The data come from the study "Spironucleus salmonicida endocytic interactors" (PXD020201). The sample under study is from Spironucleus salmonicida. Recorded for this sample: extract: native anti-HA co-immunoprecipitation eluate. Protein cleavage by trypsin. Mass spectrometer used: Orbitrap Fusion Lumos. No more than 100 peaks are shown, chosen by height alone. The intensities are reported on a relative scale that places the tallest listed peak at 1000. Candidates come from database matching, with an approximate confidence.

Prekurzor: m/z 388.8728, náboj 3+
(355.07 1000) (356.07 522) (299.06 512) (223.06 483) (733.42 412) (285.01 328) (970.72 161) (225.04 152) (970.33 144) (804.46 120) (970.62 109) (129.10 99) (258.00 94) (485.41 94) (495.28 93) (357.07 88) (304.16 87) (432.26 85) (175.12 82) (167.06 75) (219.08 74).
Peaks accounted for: [(175.12, "y1"), (304.16, "y2"), (432.26, "y3"), (733.42, "y6"), (804.46, "y7")]
Sequence: AAM(ox)AASTLKER
ID confidence: 99%
Mods: oxidation on M3
Explained intensity: 16%
Backbone bonds with an ion: 5 of 10
Species: Spironucleus salmonicida
Order not shown by the fragments: A1-A4, S6-L8